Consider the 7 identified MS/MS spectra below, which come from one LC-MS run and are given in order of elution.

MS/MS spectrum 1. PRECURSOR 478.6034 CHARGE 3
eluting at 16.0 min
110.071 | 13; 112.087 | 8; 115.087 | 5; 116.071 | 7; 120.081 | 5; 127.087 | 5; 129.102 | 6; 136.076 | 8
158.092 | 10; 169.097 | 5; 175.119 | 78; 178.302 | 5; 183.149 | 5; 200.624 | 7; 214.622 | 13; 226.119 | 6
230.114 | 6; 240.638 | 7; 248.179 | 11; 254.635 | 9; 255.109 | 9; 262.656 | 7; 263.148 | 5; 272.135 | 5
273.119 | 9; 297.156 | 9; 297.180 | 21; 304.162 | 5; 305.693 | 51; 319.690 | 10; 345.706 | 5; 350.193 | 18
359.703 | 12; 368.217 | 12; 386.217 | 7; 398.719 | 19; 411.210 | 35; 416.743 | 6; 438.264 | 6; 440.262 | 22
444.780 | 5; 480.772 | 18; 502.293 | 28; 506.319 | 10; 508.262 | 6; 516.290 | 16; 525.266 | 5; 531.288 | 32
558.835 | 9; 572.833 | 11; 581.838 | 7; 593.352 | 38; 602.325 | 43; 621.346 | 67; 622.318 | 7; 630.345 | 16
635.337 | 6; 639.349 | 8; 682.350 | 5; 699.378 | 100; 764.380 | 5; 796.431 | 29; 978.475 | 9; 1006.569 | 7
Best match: DRRPLPPAGALDR
Match probability: 0.99
Also possible: n/a
Intensity explained: 68%
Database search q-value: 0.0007
Peak labels: 112.09: Imm-R-NH3 | 158.09: y1-NH3 | 169.10: int(PA) | 175.12: y1 | 214.62: b3++ | 226.12: int(PAG) | 254.64: b4-NH3++ | 255.11: b2-NH3 | 263.15: b4++ | 272.14: b2 | 273.12: y2-NH3 | 297.16: int(PAGA) | 319.69: b5++ | 350.19: y7++ | 359.70: b6-NH3++ | 368.22: b6++ | 398.72: y8++ | 411.21: b3-NH3 | 416.74: b7++ | 440.26: y12+++ | 480.77: b9++ | 508.26: b4-NH3 | 516.29: b10++ | 525.27: int(PAGALD) | 531.29: y5 | 572.83: b11++ | 581.84: y11++ | 602.33: y6 | 621.35: b5-NH3 | 630.35: b12++ | 682.35: y7-NH3 | 699.38: y7 | 796.43: y8 | 1006.57: y10

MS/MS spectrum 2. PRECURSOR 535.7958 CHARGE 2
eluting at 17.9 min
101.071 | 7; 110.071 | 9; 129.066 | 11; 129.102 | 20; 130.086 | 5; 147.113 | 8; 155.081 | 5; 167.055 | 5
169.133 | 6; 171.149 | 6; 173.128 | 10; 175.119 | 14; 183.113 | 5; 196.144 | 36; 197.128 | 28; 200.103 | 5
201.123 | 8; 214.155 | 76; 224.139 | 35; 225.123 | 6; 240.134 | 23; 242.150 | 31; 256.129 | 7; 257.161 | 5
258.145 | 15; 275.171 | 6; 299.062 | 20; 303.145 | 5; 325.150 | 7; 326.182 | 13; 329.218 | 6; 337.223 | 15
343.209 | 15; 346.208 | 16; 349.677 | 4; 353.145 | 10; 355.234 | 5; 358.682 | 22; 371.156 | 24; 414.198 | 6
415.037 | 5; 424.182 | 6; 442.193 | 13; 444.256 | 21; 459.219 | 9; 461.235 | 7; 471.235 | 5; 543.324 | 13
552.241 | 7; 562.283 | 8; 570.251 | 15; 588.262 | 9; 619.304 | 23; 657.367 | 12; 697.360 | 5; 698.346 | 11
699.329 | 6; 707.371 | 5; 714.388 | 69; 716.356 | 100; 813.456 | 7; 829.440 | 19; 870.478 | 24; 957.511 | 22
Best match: QIIPGTDAQK
Match probability: 0.99
Also possible: n/a
Intensity explained: 53%
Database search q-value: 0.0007
Peak labels: 101.07: a1 | 129.10: y1-H2O | 130.09: y1-NH3 | 147.11: y1 | 155.08: int(PG) | 200.10: int(AQ) | 214.16: a2 | 224.14: b2-H2O | 225.12: b2-NH3 | 242.15: b2 | 256.13: int(PGT) | 257.16: y2-H2O | 258.15: y2-NH3 | 275.17: y2 | 337.22: b3-H2O | 346.21: y3 | 349.68: y7-H2O++ | 355.23: b3 | 358.68: y7++ | 371.16: int(PGTD) | 442.19: int(PGTDA) | 461.24: y4 | 562.28: y5 | 570.25: int(PGTDAQ) | 619.30: y6 | 698.35: y7-H2O | 699.33: y7-NH3 | 707.37: b7-H2O | 716.36: y7 | 829.44: y8

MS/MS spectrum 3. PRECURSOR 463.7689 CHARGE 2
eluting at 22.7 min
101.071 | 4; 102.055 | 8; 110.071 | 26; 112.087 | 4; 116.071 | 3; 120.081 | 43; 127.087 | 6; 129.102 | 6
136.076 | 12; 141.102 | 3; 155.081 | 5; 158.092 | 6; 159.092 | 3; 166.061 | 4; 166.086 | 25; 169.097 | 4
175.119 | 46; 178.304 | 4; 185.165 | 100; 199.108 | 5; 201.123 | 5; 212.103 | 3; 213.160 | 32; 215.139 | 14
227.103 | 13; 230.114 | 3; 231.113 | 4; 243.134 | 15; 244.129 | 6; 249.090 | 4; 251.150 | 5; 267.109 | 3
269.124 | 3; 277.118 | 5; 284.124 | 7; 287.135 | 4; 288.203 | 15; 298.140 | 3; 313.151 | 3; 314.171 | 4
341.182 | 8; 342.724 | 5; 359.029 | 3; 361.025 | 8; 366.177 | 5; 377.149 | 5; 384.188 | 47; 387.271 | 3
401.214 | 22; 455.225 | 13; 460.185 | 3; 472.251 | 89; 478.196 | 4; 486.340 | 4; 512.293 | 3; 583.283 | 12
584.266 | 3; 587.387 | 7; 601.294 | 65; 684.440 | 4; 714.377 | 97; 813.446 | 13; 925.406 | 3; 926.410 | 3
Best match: LVIEAPER
Match probability: 0.99
Also possible: n/a
Intensity explained: 69%
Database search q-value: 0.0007
Peak labels: 102.06: Imm-E | 112.09: Imm-R-NH3 | 141.10: int(AP-CO) | 158.09: y1-NH3 | 169.10: int(AP) | 175.12: y1 | 185.17: a2 | 199.11: int(PE-CO) | 213.16: b2 | 215.14: int(IE-CO) | 227.10: int(PE) | 243.13: int(IE) | 287.14: y2-NH3 | 298.14: int(EAP) | 314.17: int(IEA) | 384.19: y3-NH3 | 401.21: y3 | 455.23: y4-NH3 | 472.25: y4 | 583.28: y5-H2O | 584.27: y5-NH3 | 601.29: y5 | 714.38: y6 | 813.45: y7

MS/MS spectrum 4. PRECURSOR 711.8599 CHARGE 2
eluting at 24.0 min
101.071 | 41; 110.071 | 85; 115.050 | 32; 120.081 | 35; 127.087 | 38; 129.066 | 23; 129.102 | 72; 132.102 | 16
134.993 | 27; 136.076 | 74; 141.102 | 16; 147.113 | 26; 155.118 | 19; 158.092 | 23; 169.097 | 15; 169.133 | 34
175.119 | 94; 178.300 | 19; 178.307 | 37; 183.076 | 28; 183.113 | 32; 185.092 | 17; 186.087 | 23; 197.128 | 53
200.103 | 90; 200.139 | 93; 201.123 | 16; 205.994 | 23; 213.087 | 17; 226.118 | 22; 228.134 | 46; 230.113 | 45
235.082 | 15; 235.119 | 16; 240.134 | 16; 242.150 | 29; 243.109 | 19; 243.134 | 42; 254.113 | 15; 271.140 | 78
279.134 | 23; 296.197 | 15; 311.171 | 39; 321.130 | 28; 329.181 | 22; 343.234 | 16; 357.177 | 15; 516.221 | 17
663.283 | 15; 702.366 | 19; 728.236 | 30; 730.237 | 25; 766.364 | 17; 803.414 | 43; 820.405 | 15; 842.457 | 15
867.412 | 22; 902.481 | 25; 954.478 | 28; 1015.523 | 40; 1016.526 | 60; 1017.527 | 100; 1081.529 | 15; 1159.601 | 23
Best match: NLTQVTTEEM(ox)LK
Match probability: 0.90
Also possible: n/a
Intensity explained: 23%
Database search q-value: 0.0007
Peak labels: 101.07: Imm-Q | 129.10: y1-H2O | 147.11: y1 | 200.14: a2 | 228.13: b2 | 311.17: b3-H2O | 329.18: b3 | 343.23: y3-CH4SO | 702.37: y6-CH4SO | 766.36: y6 | 803.41: y7-CH4SO | 867.41: y7 | 902.48: y8-CH4SO

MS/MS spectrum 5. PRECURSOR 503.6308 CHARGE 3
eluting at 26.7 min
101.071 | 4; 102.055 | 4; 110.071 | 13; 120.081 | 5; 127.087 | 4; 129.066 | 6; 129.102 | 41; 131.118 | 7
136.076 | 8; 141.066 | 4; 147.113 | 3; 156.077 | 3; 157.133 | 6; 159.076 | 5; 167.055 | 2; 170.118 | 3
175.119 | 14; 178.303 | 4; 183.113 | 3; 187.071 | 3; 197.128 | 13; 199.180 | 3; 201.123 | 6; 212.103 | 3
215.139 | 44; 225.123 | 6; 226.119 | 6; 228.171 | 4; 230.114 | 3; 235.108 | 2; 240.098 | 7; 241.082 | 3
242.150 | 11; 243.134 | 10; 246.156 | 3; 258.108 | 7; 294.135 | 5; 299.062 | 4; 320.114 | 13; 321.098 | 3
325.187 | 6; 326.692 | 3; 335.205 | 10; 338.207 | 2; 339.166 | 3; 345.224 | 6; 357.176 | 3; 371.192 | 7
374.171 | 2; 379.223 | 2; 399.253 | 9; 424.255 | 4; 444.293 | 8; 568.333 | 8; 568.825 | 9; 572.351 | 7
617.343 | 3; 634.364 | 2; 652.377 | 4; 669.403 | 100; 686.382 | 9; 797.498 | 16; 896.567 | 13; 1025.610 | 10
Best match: EILQEVKPQVVAR
Match probability: 0.99
Also possible: n/a
Intensity explained: 64%
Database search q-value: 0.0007
Peak labels: 101.07: Imm-Q | 102.06: a1 | 175.12: y1 | 215.14: a2 | 225.12: b2-H2O | 226.12: int(PQ) | 228.17: int(VK) | 230.11: int(QE-CO) | 240.10: int(QE-H2O) | 242.15: int(LQ) | 243.13: b2 | 246.16: y2 | 258.11: int(QE) | 325.19: int(PQV) | 326.69: y6-NH3++ | 335.21: y6++ | 338.21: b3-H2O | 339.17: int(QEV-H2O) | 345.22: y3 | 357.18: int(QEV) | 371.19: int(LQE) | 399.25: y7++ | 424.26: int(PQVV) | 444.29: y4 | 568.33: y10-H2O++ | 568.83: y10-NH3++ | 572.35: y5 | 652.38: y6-NH3 | 669.40: y6 | 797.50: y7 | 896.57: y8 | 1025.61: y9

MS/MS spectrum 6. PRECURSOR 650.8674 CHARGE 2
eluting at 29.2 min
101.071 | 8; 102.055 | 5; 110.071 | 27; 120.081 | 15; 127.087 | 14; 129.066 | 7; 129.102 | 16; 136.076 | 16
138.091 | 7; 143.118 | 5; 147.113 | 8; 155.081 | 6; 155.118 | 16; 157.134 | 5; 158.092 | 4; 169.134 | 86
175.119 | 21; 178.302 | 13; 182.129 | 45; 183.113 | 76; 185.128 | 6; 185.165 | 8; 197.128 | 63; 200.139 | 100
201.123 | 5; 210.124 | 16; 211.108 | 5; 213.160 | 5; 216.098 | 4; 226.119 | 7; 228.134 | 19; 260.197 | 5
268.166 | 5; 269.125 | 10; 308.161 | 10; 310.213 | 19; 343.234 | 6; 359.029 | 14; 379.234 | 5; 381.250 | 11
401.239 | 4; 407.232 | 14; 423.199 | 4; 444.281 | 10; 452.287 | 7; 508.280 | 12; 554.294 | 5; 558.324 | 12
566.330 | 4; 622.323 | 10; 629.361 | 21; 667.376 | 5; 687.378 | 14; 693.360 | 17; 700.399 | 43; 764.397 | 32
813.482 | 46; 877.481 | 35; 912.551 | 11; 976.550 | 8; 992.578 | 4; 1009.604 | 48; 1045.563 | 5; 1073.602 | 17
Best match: QVPVIAANTM(ox)LK
Match probability: 0.99
Also possible: n/a
Intensity explained: 51%
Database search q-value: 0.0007
Peak labels: 101.07: a1 | 129.10: y1-H2O | 147.11: y1 | 200.14: a2 | 210.12: b2-H2O | 211.11: b2-NH3 | 228.13: b2 | 260.20: y2 | 308.16: b3-NH3 | 310.21: int(PVI) | 343.23: y3-CH4SO | 381.25: int(PVIA) | 407.23: y3 | 444.28: y4-CH4SO | 452.29: int(PVIAA) | 508.28: y4 | 558.32: y5-CH4SO | 566.33: int(PVIAAN) | 622.32: y5 | 629.36: y6-CH4SO | 693.36: y6 | 700.40: y7-CH4SO | 764.40: y7 | 813.48: y8-CH4SO | 877.48: y8 | 912.55: y9-CH4SO | 976.55: y9 | 1009.60: y10-CH4SO | 1073.60: y10

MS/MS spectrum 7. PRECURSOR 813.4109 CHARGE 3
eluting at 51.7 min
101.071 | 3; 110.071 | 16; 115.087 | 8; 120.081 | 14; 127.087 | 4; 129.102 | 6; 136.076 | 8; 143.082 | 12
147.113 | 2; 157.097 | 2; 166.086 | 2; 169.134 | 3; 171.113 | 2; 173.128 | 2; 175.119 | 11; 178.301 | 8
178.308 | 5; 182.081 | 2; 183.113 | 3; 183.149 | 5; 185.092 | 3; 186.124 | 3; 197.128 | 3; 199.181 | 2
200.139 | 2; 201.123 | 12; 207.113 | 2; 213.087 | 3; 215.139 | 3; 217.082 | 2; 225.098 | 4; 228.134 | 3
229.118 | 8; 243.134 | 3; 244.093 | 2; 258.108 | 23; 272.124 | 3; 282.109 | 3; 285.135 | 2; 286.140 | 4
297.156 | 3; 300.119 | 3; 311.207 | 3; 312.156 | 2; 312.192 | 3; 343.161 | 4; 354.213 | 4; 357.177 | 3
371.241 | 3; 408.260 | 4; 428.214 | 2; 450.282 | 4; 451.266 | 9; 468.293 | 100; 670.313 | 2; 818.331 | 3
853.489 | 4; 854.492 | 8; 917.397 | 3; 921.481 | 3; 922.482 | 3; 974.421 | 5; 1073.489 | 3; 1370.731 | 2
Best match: AADLGVDTTSHFEVLEVADPPVR
Match probability: 0.90
Also possible: n/a
Intensity explained: 71%
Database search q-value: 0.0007
Peak labels: 110.07: Imm-H | 115.09: a2 | 120.08: Imm-F | 129.10: int(GV-CO) | 143.08: b2 | 157.10: int(GV) | 169.13: int(PV-CO) | 171.11: int(LG) | 175.12: y1 | 185.09: int(DP-CO) | 186.12: y3++ | 197.13: int(PV) | 201.12: int(DL-CO) | 213.09: int(DP) | 215.14: int(LE-CO) | 217.08: int(DT) | 225.10: int(SH) | 229.12: int(DL) | 243.13: int(LE) | 258.11: b3 | 272.12: int(GVD) | 285.14: int(HF) | 286.14: int(DLG) | 354.21: y3-NH3 | 357.18: int(ADLG) | 371.24: y3 | 428.21: b5 | 450.28: y4-H2O | 451.27: y4-NH3 | 468.29: y4 | 1370.73: y12

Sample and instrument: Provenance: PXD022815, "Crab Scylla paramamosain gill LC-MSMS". Sample organism: Scylla paramamosain. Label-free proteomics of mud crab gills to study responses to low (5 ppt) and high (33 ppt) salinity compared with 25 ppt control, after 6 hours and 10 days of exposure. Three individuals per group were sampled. The peptides result from digestion with trypsin. Fragment spectra were generated by HCD and measured on Orbitrap Fusion Lumos.